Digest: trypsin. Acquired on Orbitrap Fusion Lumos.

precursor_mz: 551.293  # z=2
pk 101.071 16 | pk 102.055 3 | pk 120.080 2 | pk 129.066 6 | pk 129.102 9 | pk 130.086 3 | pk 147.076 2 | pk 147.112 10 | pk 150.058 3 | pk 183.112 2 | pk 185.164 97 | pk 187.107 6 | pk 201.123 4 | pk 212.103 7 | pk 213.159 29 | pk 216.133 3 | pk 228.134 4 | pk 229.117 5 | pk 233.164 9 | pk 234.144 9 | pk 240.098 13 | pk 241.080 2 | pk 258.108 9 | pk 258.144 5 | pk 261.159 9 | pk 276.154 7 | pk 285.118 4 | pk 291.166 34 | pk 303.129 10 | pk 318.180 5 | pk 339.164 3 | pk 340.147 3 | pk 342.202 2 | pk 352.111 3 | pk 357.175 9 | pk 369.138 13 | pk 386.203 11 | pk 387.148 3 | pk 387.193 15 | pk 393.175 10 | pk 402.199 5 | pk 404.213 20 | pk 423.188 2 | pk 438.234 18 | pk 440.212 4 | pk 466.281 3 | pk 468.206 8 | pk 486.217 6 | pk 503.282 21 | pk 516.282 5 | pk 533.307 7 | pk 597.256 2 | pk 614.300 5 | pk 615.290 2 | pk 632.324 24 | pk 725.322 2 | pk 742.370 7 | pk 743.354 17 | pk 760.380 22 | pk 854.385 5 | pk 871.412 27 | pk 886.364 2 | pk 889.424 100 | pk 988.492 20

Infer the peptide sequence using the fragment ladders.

Neutral mass 1100.571 Da (precursor m/z 551.293, 2+).

Reading from the C-terminal end, the y series starts at water plus a proton (19.018):
y1 147.112: +128.094 = K
y2 276.154: +129.042 = E
y3 404.213: +128.059 = Q
y4 503.282: +99.069 = V
y5 632.324: +129.042 = E
y6 760.380: +128.056 = Q
y7 889.424: +129.044 = E
y8 988.492: +99.068 = V
Delta mass, final y ion to intact peptide (MH+): 113.09 = L/I

Reading from the N-terminal end, the b series starts at a proton (1.007):
b2 213.159: +212.152 = a gap consistent with L/I + V
b3 342.202: +129.043 = E

The spectrum matches LVEQEVQEK, whose calculated mass is 1100.571 Da. The masses do not tell L from I, so that choice is not read from the ladders.

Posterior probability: 99%
Fragment assignments:
889.424: y7
185.164: a2
213.159: b2
871.412: y7-H2O
632.324: y5
760.380: y6
503.282: y4
988.492: y8
404.213: y3
743.354: y6-NH3
101.071: imm Q
240.098: int. EQ-H2O
369.138: int. EQE-H2O
386.203: y3-H2O
147.112: y1
258.108: int. EQ
357.175: int. VEQ
129.102: y1-H2O
276.154: y2
742.370: y6-H2O
486.217: int. VEQE
258.144: y2-H2O
229.117: int. VE
201.123: int. VE-CO
228.134: int. VQ
130.086: y1-NH3
387.148: int. EQE
102.055: imm E
339.164: int. VEQ-H2O
342.202: b3